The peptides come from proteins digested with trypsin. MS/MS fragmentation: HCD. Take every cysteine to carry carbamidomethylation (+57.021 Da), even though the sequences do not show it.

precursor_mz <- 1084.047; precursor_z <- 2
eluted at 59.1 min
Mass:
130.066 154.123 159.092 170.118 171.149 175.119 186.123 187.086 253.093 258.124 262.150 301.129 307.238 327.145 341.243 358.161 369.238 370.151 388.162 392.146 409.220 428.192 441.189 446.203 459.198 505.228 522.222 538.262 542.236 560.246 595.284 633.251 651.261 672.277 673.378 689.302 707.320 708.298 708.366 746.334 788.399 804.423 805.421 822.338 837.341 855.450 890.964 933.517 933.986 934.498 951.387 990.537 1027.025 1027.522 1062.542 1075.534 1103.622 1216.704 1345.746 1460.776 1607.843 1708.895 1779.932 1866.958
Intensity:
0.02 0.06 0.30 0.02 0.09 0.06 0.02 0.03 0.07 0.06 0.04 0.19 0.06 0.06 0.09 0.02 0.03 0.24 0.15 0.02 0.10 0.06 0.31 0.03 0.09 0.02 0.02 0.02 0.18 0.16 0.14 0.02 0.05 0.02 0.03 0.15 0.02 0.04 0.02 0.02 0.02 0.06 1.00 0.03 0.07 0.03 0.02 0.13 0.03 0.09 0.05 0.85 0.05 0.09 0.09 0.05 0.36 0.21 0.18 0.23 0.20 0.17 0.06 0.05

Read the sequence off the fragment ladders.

The precursor appears at m/z 1084.047 with charge 2+; its neutral mass is 2166.079 Da.

We read the y series from the C-terminus, starting from water plus a proton (19.018):
y1 175.119: +156.101 = R
y2 262.150: +87.031 = S
y3 409.220: +147.070 = F
y4 538.262: +129.042 = E
y5 595.284: +57.022 = G
y6 708.366: +113.082 = L/I
y7 805.421: +97.055 = P
y8 933.517: +128.096 = K
y9 990.537: +57.020 = G
y10 1103.622: +113.085 = L/I
y11 1216.704: +113.082 = L/I
y12 1345.746: +129.042 = E
y13 1460.776: +115.030 = D
y14 1607.843: +147.067 = F
y15 1708.895: +101.052 = T
y16 1779.932: +71.037 = A
y17 1866.958: +87.026 = S
How far from the last y ion to MH+? 300.13 = a gap that fits H + Y, or N + W (order open)

The b-ion series, read from the N-terminus, with a start of 1.007 (one proton):
b2 301.129: +300.122 = a gap that fits H + Y, or N + W (order open)
b3 388.162: +87.033 = S
b4 459.198: +71.036 = A
b5 560.246: +101.048 = T
b6 707.320: +147.074 = F
b7 822.338: +115.018 = D
b8 951.387: +129.049 = E

So far the sequence reads [300.122 Da]SATFDELLGKPLGEFSR, with masses in place of the unread parts. L is written for L/I.

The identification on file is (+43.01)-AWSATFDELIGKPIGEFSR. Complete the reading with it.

300.122 = (+43.01)-AW (calculated 300.122)
Its calculated mass is 2166.075 Da, and the precursor gives 2166.079.

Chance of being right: 90%
What each peak is:
805.42,y7
990.54,y9
1103.62,y10
441.19,b4-H2O
159.09,imm. W
370.15,b3-H2O
1460.78,y13
1216.70,y11
1607.84,y14
301.13,b2
542.24,b5-H2O
1345.75,y12
1708.90,y15
560.25,b5
388.16,b3
689.30,b6-H2O
595.28,y5
933.52,y8
409.22,y3
459.20,b4
1027.52,y18++ 13C
804.42,y14++
1779.93,y16
175.12,y1
951.39,b8
1075.53,parent-NH3++
1866.96,y17
1027.03,y18++
262.15,y2
822.34,b7
673.38,y12++
933.99,y17++
446.20,internal WSAT
707.32,b6
186.12,internal GK
358.16,internal DEL
392.15,internal FDE
538.26,y4
708.37,y6
788.40,y7-NH3
505.23,internal FDEL